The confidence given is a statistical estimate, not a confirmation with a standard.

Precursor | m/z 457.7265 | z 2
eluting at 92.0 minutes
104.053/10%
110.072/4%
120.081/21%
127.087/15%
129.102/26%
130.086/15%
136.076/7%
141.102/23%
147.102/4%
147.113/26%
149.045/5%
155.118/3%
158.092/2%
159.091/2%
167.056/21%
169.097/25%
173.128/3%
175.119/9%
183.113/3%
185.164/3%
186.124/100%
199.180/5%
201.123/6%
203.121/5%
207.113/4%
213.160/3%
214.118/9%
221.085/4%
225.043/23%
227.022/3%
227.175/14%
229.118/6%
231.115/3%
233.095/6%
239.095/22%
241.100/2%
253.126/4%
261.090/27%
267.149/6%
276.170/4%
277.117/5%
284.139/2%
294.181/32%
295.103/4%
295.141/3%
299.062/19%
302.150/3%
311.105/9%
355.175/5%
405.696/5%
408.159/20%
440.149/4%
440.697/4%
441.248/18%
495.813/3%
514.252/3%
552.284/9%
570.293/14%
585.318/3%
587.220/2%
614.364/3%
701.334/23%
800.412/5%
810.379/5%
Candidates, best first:
* NVMEFFK, 0.99
Calculated mass: 913.4368 Da
Matched intensity: 55%
Bonds covered: 5 of 6
Order not shown by the fragments: N1-V2
Peak annotations: 104.053 = Imm-M, 120.081 = Imm-F, 129.102 = y1-H2O, 130.086 = y1-NH3, 147.113 = y1, 186.124 = a2, 203.121 = int VM-CO, 214.118 = b2, 231.115 = int VM, 233.095 = int ME-CO, 261.090 = int ME, 276.170 = y2-H2O, 277.117 = int EF, 294.181 = y2, 408.159 = int MEF, 441.248 = y3, 552.284 = y4-H2O, 570.293 = y4, 701.334 = y5

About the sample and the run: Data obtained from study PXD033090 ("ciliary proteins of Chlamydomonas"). Derived from Chlamydomonas reinhardtii. The proteins had been digested by trypsin. Mass spectrometer Q Exactive HF, fragmentation HCD.